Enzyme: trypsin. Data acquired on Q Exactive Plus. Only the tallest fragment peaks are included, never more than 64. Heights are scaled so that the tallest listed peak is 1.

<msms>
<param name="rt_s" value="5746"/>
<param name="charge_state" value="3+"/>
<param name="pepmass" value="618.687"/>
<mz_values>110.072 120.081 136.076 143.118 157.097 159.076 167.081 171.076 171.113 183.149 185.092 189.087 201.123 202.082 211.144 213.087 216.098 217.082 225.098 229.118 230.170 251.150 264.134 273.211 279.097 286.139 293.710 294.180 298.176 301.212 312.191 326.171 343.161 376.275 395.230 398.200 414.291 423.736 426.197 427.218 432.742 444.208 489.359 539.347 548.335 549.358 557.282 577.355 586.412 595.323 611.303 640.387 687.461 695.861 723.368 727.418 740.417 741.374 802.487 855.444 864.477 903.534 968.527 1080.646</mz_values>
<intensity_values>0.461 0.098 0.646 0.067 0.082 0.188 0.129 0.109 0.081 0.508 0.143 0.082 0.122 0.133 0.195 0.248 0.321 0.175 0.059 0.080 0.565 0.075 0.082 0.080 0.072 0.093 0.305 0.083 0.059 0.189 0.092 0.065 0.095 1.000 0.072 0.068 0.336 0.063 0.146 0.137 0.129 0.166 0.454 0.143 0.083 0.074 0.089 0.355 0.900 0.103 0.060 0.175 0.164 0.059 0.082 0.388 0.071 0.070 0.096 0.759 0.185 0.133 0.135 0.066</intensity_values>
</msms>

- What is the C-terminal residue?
  Lysine, written K.

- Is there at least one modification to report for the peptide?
  Yes, a TMT 6/10/11-plex tag on K16.

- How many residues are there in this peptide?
  Number of residues: 16.

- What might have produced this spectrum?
  TGGLDLPSPITDTPLK(tmt)
Probability: 0.99
Other contenders: none close

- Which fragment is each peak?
  y_1	376.275
y_3	586.412
cleaved tag	230.170
y_2	489.359
b_3	216.098
y_3(2+)	293.710
b_2	159.076
b_5	444.208
y_4	687.461
b_5-H2O	426.197
internal PITD	427.218
y_6	903.534
y_5	802.487
internal GGLD	343.161
internal GLD	286.139
internal PIT	312.191
internal PIT-H2O	294.180
y_8-H2O(2+)	548.335
b_8-H2O	723.368
internal LPSP	395.230
b_8	741.374
internal DLP	326.171
internal PSPITD	611.303
internal LPS	298.176